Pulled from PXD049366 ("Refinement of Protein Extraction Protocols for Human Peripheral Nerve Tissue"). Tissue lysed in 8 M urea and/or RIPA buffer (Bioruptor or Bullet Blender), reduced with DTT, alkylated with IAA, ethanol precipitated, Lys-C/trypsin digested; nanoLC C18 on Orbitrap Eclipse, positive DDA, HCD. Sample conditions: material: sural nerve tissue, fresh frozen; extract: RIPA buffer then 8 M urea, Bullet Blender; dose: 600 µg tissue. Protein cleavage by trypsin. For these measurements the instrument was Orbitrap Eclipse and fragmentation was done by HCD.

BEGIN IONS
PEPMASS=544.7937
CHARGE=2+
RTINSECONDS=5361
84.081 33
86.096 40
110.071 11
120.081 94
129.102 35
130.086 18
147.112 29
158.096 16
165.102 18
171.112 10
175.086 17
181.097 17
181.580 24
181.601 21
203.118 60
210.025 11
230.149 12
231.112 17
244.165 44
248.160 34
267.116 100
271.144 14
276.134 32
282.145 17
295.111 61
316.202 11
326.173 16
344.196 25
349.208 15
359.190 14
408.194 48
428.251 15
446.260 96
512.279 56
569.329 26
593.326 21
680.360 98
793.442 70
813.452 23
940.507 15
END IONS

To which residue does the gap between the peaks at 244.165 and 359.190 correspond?
Here the gap is 115.025, a match for aspartate (D) with its residue mass of 115.027.

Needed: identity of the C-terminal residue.
K (lysine).

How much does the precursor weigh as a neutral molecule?
Multiplying (m/z − 1.00728) by 2 gives a neutral mass of 1087.573 Da.

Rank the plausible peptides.
FQMIPLDPK - 0.99

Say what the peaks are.
120.081 imm. F
244.165 y2
86.096 imm. L/I
129.102 y1-H2O
84.081 imm. K-NH3
276.134 b2
147.112 y1
569.329 y5
813.452 y7
130.086 y1-NH3
326.173 internal PLD
359.190 y3
Further peaks fit a co-eluting peptide: M(ox)FLSFPTTK (2+, m/z 544.28): y2 248.160, b2 295.111, y3 349.208, b3 408.194, y4 446.260, y5 593.326, y6 680.360, y7 793.442, y8 940.507